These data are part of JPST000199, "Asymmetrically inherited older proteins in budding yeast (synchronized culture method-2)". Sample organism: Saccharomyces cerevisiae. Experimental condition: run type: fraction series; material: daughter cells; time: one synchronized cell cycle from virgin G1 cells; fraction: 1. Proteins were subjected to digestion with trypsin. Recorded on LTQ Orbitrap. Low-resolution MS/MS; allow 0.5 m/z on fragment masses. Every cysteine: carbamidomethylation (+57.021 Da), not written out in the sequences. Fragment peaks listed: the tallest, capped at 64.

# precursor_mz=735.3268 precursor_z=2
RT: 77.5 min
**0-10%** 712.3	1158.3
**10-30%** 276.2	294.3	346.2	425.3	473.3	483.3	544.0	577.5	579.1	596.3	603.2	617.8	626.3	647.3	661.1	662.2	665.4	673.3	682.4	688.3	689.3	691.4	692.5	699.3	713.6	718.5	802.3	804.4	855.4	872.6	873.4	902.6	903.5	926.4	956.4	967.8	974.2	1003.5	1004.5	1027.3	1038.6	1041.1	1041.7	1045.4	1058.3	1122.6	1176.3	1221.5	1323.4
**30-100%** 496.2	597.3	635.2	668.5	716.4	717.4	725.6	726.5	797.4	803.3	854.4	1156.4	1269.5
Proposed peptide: AEIDDEEATAMFK
Posterior probability: 99%
PTMs: none; Elemental formula: C62H96N14O25S; Mass error: -0.1 ppm; Share of listed intensity explained: 32%; Protein: Ino eighty subunit 1 (IES1, P43579); Protein positions: 678-690; Species: Saccharomyces cerevisiae; Neutral mass: 1468.639 Da
Fragment annotation: y10+ (1156.4) | y11++ (635.2) | y11+ (1269.5) | y4+ (496.2) | y6+ (668.5) | y5+ (597.3) | y7+ (797.4) | y8+ (926.4) | b11+ (1176.3) | y3+ (425.3) | b7+ (802.3) | b10-H2O+ (1027.3) | y2-H2O+ (276.2) | y2+ (294.3) | b6+ (673.3) | b10+ (1045.4) | b9-H2O+ (956.4)